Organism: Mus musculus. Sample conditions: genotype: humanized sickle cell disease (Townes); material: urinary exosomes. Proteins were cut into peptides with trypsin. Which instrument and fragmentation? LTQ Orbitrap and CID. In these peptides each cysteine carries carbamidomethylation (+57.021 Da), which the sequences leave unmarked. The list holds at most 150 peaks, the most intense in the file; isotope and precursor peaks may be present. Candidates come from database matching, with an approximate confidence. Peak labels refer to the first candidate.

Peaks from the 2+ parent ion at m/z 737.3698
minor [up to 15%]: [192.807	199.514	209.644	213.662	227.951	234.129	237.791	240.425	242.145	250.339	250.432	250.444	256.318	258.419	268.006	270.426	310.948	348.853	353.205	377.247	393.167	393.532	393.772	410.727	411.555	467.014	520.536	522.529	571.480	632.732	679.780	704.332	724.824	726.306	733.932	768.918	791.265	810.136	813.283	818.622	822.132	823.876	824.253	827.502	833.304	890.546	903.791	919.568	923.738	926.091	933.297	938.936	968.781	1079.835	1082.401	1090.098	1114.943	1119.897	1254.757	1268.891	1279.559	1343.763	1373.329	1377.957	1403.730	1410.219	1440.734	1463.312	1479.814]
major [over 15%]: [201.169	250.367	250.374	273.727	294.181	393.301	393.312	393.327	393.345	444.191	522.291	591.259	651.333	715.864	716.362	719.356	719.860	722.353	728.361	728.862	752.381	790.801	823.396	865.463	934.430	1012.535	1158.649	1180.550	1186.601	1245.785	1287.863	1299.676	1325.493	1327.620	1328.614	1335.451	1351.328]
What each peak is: 294.181 is y2; 522.291 is y4; 651.333 is y5; 752.381 is y6; 865.463 is y7; 1012.535 is y8; 1186.601 is y10; 1299.676 is y11; 722.353 is b6; 823.396 is b7; 1180.550 is b10; 1327.620 is b11; 444.191 is b4-H2O; 591.259 is b5-H2O; 934.430 is b8-H2O; 728.361 is prec-H2O++; 728.862 is prec-H2O++ 13C; 1328.614 is b11 13C
Possible peptides:
* [+43.0058]-MLSSFLTEDLFK 0.90
Theoretical neutral mass: 1472.7221 Da
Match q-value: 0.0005
Species: Mus musculus
Order not shown by the fragments: D9-L10